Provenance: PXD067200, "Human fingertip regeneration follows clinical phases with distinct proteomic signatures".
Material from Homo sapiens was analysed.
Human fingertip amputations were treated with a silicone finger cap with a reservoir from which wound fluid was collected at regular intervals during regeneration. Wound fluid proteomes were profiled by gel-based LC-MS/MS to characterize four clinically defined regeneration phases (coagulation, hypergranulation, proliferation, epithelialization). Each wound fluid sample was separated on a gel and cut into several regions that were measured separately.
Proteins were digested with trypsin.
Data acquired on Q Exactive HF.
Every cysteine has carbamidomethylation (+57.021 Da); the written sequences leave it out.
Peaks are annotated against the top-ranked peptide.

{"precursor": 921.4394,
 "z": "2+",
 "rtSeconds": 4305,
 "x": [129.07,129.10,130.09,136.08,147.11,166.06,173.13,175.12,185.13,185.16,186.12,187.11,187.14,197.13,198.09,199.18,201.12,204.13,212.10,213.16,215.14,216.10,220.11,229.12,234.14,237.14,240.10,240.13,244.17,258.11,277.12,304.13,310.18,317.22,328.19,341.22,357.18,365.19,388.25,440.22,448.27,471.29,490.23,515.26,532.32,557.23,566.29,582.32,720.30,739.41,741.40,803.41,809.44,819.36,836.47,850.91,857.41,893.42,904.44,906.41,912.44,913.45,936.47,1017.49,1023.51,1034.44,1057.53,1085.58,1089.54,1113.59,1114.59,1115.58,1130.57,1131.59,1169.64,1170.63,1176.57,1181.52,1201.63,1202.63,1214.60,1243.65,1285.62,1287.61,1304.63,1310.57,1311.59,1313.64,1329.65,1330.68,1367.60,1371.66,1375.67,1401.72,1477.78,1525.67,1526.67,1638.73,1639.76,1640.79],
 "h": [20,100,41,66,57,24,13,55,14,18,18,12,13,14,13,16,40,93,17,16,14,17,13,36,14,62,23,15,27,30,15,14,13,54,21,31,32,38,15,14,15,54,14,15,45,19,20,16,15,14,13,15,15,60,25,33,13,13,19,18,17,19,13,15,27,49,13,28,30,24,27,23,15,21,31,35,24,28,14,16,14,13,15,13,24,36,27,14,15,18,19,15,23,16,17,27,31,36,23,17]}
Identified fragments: 129.10: y1-H2O, 130.09: y1-NH3, 136.08: imm Y, 147.11: y1, 186.12: y2-H2O, 187.11: y2-NH3, 198.09: internal GSA-H2O, 204.13: y2, 216.10: internal GSA, 258.11: a3, 317.22: y3, 388.25: y4, 532.32: y6, 557.23: b5, 720.30: b6, 819.36: b7, 850.91: y16²⁺, 906.41: b8, 912.44: parent-H2O²⁺, 936.47: y9, 1023.51: y10, 1034.44: b9, 1181.52: b10, 1285.62: y12, 1310.57: b11, 1367.60: b12, 1525.67: b14, 1526.67: b14 13C, 1638.73: b15
Possible peptides:
* [+26.0157]-DSGRDYVSQFEGSALGK	moderate, 80%
* something else	very weak, 20%
Neutral mass: 1840.864 Da